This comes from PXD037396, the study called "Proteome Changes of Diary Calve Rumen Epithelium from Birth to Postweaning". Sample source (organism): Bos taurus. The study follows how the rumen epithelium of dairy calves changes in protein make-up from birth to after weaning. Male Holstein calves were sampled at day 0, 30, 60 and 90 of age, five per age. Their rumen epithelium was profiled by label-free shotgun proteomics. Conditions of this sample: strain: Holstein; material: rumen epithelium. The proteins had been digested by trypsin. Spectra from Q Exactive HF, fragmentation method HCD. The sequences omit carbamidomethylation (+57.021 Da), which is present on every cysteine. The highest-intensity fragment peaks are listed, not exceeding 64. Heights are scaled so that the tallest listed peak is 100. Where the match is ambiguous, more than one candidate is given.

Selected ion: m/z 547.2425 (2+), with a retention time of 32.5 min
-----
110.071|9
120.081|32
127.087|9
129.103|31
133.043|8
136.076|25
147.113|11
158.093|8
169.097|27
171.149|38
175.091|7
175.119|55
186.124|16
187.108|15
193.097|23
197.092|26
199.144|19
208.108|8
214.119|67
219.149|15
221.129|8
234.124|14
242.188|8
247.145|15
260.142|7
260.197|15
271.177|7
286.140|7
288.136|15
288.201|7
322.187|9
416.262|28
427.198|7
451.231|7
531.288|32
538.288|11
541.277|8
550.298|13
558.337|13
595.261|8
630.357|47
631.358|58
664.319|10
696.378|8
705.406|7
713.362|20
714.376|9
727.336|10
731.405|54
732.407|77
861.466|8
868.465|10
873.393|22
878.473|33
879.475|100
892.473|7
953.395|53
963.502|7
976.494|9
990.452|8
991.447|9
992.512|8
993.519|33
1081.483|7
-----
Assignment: GYCYVEFR
Probability correct: 99%
Other contenders: -
Modified residues: only the fixed ones
Error: +0.5 ppm
Intensity explained: 17%
Bond coverage: 6 of 7
Protein's organism: Bos taurus
Measured neutral mass: 1092.470 Da
Assigned peaks:
m/z 175.119: y1
m/z 322.187: y2
m/z 451.231: y3
m/z 550.298: y4
m/z 713.362: y5
m/z 873.393: y6
m/z 158.093: y1-NH3
m/z 193.097: a2
m/z 120.081: imm F
m/z 133.043: imm C(cam)
m/z 136.076: imm Y
Another precursor seems to contribute: VNFTVDQIR/2 at m/z 546.30, with b2 214.119, y2 288.201, y3 416.262, y4 531.288, y5 630.357, y6 731.405, y7 878.473, y8 992.512